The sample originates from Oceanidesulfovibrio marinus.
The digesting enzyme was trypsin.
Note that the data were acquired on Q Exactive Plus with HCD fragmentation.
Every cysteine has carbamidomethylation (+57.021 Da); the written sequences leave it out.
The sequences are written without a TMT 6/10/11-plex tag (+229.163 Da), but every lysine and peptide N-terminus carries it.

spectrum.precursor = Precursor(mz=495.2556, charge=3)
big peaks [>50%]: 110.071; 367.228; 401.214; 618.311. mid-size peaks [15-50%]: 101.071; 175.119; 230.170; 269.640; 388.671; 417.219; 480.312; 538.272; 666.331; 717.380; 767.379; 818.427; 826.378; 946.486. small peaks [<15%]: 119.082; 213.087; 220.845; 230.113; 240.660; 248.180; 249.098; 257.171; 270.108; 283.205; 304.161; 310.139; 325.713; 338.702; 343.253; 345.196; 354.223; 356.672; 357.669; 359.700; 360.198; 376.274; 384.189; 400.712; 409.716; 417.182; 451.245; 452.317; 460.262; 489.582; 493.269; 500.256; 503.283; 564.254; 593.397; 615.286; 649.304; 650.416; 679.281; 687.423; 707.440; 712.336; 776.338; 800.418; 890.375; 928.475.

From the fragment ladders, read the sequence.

The precursor m/z of 495.2556 at charge 3+ translates to a neutral mass of 1482.745 Da.

y series, C-terminal residue first, counted from water plus a proton (19.018):
y1 175.119: +156.101 = R
y2 304.161: +129.042 = E
y3 401.214: +97.053 = P
y4 538.272: +137.058 = H
y5 666.331: +128.059 = Q
y6 767.379: +101.048 = T
Final y -> MH+: 716.37 = an unassigned stretch

b ions in order from the N-terminus, measured from a proton (1.007):
b1 343.253: +342.246 = L/I with the terminal +229.16
b2 503.283: +160.030 = C(+57.02)
b3 618.311: +115.028 = D
b4 717.380: +99.069 = V
b5 818.427: +101.047 = T
b6 946.486: +128.059 = Q

The match is the peptide LCDVTQHPER. Its calculated mass is 1482.745 Da. The mass differences alone cannot distinguish L from I.

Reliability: secure
What each peak is: 101.07 = immonium Q, 110.07 = immonium H, 175.12 = y(1), 230.11 = int TQ, 230.17 = whole tag, 269.64 = y(4) 2+, 304.16 = y(2), 343.25 = b(1), 384.19 = y(6) 2+, 401.21 = y(3), 489.58 = p-NH3 3+, 503.28 = b(2), 538.27 = y(4), 618.31 = b(3), 649.30 = y(5)-NH3, 666.33 = y(5), 717.38 = b(4), 767.38 = y(6), 800.42 = b(5)-H2O, 818.43 = b(5), 928.48 = b(6)-H2O, 946.49 = b(6)